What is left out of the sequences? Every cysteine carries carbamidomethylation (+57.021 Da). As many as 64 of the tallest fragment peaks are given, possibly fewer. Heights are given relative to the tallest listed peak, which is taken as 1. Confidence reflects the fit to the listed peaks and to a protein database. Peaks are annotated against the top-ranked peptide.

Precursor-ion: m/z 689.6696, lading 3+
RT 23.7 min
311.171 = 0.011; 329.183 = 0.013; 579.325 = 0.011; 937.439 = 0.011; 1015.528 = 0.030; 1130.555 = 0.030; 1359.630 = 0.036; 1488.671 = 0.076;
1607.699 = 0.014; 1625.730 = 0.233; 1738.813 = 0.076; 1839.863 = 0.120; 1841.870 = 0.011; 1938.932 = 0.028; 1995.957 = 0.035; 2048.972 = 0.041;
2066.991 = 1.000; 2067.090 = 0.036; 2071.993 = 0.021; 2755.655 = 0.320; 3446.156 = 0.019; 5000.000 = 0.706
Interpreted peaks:
ion	m/z
y(9)	1130.56
y(11) +ND	1359.63
y(12) +E	1488.67
y(13) +H	1625.73
y(14) +I	1738.81
y(15) +T	1839.86
y(16) +V	1938.93
y(17) +G	1995.96
b(4)	329.18
b(6) +IH	579.33
b(9) +END	937.44
b(4)-H2O	311.17
prec	2066.99
Best match: AGVTIHENDEQLRADNER
ID confidence: good, 90%
Alternatives: none in contention
Chemical formula: C83H135N29O33
Matched intensity: 58%
Cleavages seen: 8 of 17
Precursor neutral mass: 2065.987 Da
Residues whose order the peaks leave open: N8-D9, E10-R18

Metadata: The specimen is from Adineta vaga. The peptides come from proteins digested with trypsin. The experiment used timsTOF Pro as its mass spectrometer.